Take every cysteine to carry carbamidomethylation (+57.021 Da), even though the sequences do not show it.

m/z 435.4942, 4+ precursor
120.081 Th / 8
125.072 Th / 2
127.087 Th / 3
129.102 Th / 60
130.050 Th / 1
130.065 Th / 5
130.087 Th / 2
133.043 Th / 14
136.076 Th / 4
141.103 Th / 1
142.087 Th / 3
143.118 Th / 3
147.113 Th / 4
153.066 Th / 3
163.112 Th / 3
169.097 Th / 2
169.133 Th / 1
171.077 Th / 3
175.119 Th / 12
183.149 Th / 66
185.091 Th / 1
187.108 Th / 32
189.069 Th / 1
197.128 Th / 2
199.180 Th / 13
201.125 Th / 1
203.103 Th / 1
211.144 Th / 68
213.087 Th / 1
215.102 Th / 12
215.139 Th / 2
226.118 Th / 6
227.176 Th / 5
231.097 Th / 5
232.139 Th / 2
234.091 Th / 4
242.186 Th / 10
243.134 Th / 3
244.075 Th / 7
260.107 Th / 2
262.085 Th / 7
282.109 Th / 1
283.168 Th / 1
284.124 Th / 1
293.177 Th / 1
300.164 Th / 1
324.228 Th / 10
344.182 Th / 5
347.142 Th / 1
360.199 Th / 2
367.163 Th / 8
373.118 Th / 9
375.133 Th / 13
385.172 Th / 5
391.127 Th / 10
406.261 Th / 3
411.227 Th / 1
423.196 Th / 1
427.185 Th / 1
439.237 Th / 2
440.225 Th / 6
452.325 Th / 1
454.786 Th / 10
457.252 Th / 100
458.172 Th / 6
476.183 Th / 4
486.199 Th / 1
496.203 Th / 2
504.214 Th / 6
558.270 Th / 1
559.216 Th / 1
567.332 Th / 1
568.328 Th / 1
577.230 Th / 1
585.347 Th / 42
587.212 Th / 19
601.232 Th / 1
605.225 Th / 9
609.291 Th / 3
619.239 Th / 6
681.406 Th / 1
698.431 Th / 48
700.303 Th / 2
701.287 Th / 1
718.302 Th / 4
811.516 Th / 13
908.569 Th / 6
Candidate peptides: {"DVCTELLPLIKPQGR": "near certain"}
Chemical formula: C76H131N21O23S
Theoretical neutral mass: 1737.9447 Da
Precursor error: +1.7 ppm
Taxon: Homo sapiens
Order not shown by the fragments: D1-V2
Peak assignments: 133.043 immonium C(cam), 175.119 y1, 183.149 LP-CO internal, 187.108 a2, 199.180 LL-CO internal, 203.103 TE-CO internal, 211.144 LP internal, 213.087 TE-H2O internal, 215.102 b2, 215.139 EL-CO internal, 226.118 PQ internal, 227.176 LL internal, 231.097 TE internal, 232.139 y2, 234.091 CT-CO internal, 242.186 IK internal, 243.134 EL internal, 244.075 CT-H2O internal, 260.107 VC internal, 262.085 CT internal, 293.177 y5^2+, 324.228 LLP internal, 344.182 TEL internal, 347.142 a3, 360.199 y3, 373.118 CTE-H2O internal, 375.133 b3, 391.127 CTE internal, 406.261 y7^2+, 440.225 y4-NH3, 452.325 PLIK internal, 454.786 y8^2+, 457.252 y4, 458.172 b4-H2O, 476.183 b4, 504.214 CTEL internal, 577.230 a5, 585.347 y5, 587.212 b5-H2O, 605.225 b5, 681.406 y6-NH3, 698.431 y6, 700.303 b6-H2O, 718.302 b6, 811.516 y7, 908.569 y8

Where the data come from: The sample was obtained from Homo sapiens. Recorded for this sample: material: cell line; strain: OVKATE. The proteins had been digested by trypsin. MS2 fragmentation method: HCD.